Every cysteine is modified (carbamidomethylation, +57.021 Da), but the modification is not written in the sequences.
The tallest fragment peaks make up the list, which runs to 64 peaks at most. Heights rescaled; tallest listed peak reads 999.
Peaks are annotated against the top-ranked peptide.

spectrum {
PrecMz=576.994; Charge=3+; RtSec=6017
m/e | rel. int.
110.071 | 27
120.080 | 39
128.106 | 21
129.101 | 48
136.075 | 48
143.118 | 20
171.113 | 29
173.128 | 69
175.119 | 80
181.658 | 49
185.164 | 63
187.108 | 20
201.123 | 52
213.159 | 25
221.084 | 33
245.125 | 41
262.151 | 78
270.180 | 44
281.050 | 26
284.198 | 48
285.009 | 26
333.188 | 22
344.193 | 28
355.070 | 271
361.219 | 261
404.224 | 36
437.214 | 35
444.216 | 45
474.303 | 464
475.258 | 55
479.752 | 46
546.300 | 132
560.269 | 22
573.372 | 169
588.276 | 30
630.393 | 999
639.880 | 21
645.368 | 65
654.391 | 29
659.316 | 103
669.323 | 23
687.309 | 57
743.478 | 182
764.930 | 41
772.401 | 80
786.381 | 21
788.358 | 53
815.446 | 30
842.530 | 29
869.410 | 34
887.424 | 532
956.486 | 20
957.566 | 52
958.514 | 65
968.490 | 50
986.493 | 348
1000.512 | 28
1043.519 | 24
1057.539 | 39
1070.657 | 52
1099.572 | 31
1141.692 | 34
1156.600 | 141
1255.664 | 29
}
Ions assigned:
m/z 175.119: y1+
m/z 262.151: y2+
m/z 361.219: y3+
m/z 474.303: y4+
m/z 573.372: y5+
m/z 630.393: y6+
m/z 743.478: y7+
m/z 957.566: y9+
m/z 1070.657: y10+
m/z 1141.692: y11+
m/z 639.880: y12++
m/z 764.930: y14++
m/z 815.446: y15++
m/z 201.123: b2+
m/z 588.276: b5+
m/z 659.316: b6+
m/z 772.401: b7+
m/z 887.424: b8+
m/z 444.216: b8++
m/z 986.493: b9+
m/z 1099.572: b10+
m/z 1156.600: b11+
m/z 1255.664: b12+
m/z 245.125: y2-NH3+
m/z 344.193: y3-NH3+
m/z 869.410: b8-H2O+
m/z 968.490: b9-H2O+
m/z 173.128: a2+
m/z 143.118: LG-CO internal
m/z 171.113: LG internal
m/z 185.164: VL-CO internal
m/z 187.108: VS internal
m/z 213.159: VL internal
m/z 270.180: VLG internal
m/z 437.214: HAID internal
m/z 110.071: imm. H
m/z 136.075: imm. Y
Peptide call: VTYSHAIDVLGVIVSR
ID confidence: secure, 99%
Modifications: none; Theoretical neutral mass: 1727.9570 Da; Intensity explained: 77%; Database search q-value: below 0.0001; Protein match: Protein Rv1367c (Rv1367c, P9WLZ3); Protein positions: 169-184; Precursor neutral mass: 1727.960 Da; Order not shown by the fragments: Y3-S4

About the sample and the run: Origin (species): Mycobacterium tuberculosis H37Rv. Digestion protease: trypsin. Note that the instrument was Orbitrap Eclipse.